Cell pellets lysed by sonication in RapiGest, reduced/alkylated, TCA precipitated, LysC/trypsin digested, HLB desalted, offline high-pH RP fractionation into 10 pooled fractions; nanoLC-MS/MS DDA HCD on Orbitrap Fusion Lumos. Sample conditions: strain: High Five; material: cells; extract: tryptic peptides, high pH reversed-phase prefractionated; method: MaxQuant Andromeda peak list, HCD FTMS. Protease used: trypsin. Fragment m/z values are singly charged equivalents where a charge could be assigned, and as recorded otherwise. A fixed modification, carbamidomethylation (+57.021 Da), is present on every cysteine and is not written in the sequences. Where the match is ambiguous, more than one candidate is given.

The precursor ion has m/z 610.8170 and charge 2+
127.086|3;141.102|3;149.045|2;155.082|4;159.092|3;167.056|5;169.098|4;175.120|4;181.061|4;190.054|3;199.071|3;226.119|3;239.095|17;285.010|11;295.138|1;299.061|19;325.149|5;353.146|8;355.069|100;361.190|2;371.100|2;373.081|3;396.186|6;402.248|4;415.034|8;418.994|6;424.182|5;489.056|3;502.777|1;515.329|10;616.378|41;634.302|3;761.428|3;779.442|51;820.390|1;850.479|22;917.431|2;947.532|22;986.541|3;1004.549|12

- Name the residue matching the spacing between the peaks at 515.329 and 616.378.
  The residue mass of threonine (T) is 101.048, which matches the gap of 101.049.

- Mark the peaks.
  y1 +R	175.120
y3 +NI	402.248
y4 +L	515.329
y5 +T	616.378
y6 +Y	779.442
y7 +A	850.479
y8 +P	947.532
y9 +G	1004.549
y9++	502.777
y6-H2O	761.428
y9-H2O	986.541
b2-H2O	199.071
b4-H2O	353.146
b5-H2O	424.182
internal GP-CO	127.086
internal PA-CO	141.102
internal GP	155.082
internal PA	169.098
internal GPA	226.119

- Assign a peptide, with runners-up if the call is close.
  ESGPAYTLNIR - 0.99